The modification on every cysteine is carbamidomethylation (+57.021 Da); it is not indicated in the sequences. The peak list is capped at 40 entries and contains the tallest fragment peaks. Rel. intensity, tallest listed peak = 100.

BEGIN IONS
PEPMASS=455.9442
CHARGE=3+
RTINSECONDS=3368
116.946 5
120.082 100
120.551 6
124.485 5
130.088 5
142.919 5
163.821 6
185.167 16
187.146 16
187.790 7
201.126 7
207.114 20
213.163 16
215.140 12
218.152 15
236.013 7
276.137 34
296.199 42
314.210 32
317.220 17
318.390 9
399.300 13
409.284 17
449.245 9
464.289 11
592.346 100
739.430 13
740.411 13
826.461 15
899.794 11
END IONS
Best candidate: IVTLISFGAFVAK
Estimated confidence: 99%
Precursor error: +2.9 ppm
Bond coverage: 8 of 12
From protein: Induced myeloid leukemia cell differentiation protein Mcl-1 (MCL1, Q07820)
Position in protein: 264-276
Species: Homo sapiens
Peak identities: immonium F (120.082) | y1-NH3+ (130.088) | a2+ (185.167) | internal-TL-CO (187.146) | y2-NH3+ (201.126) | b2+ (213.163) | internal-TL (215.140) | y2+ (218.152) | internal-FGA (276.137) | b3-H2O+ (296.199) | b3+ (314.210) | y3+ (317.220) | b4-H2O+ (409.284) | y4+ (464.289) | y6+ (592.346) | y7+ (739.430) | y8+ (826.461)

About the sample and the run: Sampled organism(s): Homo sapiens. Protease used: trypsin. MS/MS fragmentation: HCD.